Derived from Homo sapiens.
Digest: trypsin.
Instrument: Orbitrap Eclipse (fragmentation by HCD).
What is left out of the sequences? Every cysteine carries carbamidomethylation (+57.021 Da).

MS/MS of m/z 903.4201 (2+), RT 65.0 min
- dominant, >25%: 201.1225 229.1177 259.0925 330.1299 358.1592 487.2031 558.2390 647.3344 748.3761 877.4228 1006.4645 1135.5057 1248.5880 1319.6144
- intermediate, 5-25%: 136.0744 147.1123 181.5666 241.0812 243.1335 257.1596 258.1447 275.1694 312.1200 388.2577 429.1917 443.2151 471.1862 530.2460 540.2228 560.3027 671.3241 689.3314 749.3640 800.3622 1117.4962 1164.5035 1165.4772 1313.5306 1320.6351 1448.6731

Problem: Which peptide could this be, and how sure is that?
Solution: DIEEAIEEETSGDLQK - near certain

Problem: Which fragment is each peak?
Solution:
- y1, 147.1123
- a2, 201.1225
- b2, 229.1177
- internal EE-H2O, 241.0812
- internal IE, 243.1335
- y2-H2O, 257.1596
- y2-NH3, 258.1447
- internal EE, 259.0925
- y2, 275.1694
- internal EEA-H2O, 312.1200
- internal EEA, 330.1299
- b3, 358.1592
- y3, 388.2577
- internal IEEA, 443.2151
- b4, 487.2031
- a5, 530.2460
- b5-H2O, 540.2228
- b5, 558.2390
- y5, 560.3027
- y6, 647.3344
- b6, 671.3241
- y7, 748.3761
- b7, 800.3622
- y8, 877.4228
- y9, 1006.4645
- y10-H2O, 1117.4962
- y10, 1135.5057
- y11, 1248.5880
- y12, 1319.6144
- y13, 1448.6731

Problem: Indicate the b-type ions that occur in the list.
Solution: b2, b3, b4, b5, b6 and b7.

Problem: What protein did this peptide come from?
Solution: Annexin A13 (ANXA13, P27216), residues 219 to 234.